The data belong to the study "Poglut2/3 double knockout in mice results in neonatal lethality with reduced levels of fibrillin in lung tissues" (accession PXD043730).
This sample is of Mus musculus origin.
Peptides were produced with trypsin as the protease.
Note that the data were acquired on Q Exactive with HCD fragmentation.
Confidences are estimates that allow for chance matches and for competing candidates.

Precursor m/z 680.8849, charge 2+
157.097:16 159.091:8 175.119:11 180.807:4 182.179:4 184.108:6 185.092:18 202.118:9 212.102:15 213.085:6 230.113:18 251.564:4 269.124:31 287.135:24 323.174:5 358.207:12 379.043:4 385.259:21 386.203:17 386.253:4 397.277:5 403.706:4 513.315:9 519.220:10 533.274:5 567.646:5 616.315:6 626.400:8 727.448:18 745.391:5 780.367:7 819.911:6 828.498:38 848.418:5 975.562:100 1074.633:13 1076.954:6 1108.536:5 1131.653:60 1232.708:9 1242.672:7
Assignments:
- y1 +R, 175.119
- y3 +PL, 385.259
- y4 +Q, 513.315
- y5 +L, 626.400
- y6 +T, 727.448
- y7 +T, 828.498
- y8 +F, 975.562
- y9 +V, 1074.633
- y10 +G, 1131.653
- y11 +T, 1232.708
- b2 +[Carbamidomethyl]-AT, 230.113
- b3 +G, 287.135
- b4 +V, 386.203
- b5 +F, 533.274
- b2-18, 212.102
- b3-18, 269.124
- b6-18, 616.315
- a2, 202.118
- a4, 358.207
- int(GV), 157.097
Plausible peptides:
- [Carbamidomethyl]-ATGVFTTLQPLR [high]
PTMs: carbamidomethylation on the N-terminus
Elemental formula: C61H101N17O18
Theoretical neutral mass: 1359.7510 Da
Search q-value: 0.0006
From protein: Fibronectin (Fn1, P11276)
Residues: 1077-1088
Observed mass: 1359.755 Da